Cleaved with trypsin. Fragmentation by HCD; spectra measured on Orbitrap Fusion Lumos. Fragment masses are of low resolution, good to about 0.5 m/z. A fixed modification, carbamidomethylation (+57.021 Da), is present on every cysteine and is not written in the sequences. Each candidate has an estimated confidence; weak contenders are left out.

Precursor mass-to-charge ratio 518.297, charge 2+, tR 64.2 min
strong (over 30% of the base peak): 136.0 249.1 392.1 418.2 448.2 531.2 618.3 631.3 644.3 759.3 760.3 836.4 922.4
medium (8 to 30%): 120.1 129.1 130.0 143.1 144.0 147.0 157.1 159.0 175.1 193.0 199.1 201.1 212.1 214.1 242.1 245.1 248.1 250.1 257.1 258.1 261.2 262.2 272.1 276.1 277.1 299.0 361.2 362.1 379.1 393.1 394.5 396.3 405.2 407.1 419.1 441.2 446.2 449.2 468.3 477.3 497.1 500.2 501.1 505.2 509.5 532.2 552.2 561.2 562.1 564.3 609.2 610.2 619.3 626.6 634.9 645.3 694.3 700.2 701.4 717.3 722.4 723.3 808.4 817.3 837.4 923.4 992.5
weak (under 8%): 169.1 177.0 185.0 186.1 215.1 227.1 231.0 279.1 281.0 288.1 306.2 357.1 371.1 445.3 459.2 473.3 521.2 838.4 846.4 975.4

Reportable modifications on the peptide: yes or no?
Modifications to report: none.

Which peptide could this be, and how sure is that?
LYDLLGVSR - 99%

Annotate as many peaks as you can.
136.0,Y immonium
157.1,y1-H2O+
175.1,y1+
245.1,y2-NH3+
249.1,a2+
262.2,y2+
277.1,b2+
361.2,y3+
371.1,y7-H2O++
392.1,b3+
393.1,b3+ M+1
418.2,y4+
419.1,y4+ M+1
505.2,b4+
509.5,precursor-H2O++
531.2,y5+
532.2,y5+ M+1
618.3,b5+
619.3,b5+ M+1
644.3,y6+
645.3,y6+ M+1
759.3,y7+
760.3,y7+ M+1
922.4,y8+
923.4,y8+ M+1

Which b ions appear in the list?
b2, b3, b4 and b5.

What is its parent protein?
Uncharacterized protein (A0A913Y5M1), residues 6 to 14; number of other genes with the same peptide: 1.

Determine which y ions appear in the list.
y1, y2, y3, y4, y5, y6, y7 and y8.